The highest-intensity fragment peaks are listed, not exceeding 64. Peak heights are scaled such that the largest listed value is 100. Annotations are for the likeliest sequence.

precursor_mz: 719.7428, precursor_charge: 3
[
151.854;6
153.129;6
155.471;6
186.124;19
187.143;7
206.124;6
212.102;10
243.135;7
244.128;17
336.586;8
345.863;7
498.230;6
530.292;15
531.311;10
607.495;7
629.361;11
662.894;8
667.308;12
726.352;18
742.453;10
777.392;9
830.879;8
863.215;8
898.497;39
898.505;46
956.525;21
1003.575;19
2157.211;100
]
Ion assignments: [(2157.211, "prec"), (898.497, "y8"), (956.525, "b18(2+)"), (1003.575, "b9"), (777.392, "b7")]
Possible sequences:
1) AGQNVLH(+57.02)ILAGKPNQAEIVK - 0.30
2) (+57.02)-AGQNVLHILAGKPNQAEIVK - 0.05
3) another sequence or form - 0.65
Observed mass: 2156.207 Da

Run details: Sample origin: Flavobacterium johnsoniae. Recorded for this sample: strain: CJ1827 (streptomycin-resistant derivative of ATCC 17061); material: cell lysate; medium: Casitone Yeast Extract (CYE); extract: anti-GFP co-immunoprecipitation after DSSO cross-linking. Enzymatic digestion was performed using trypsin. Mass spectrometer: Q Exactive Plus. Charge deconvolution was applied to those fragments whose charge was readable.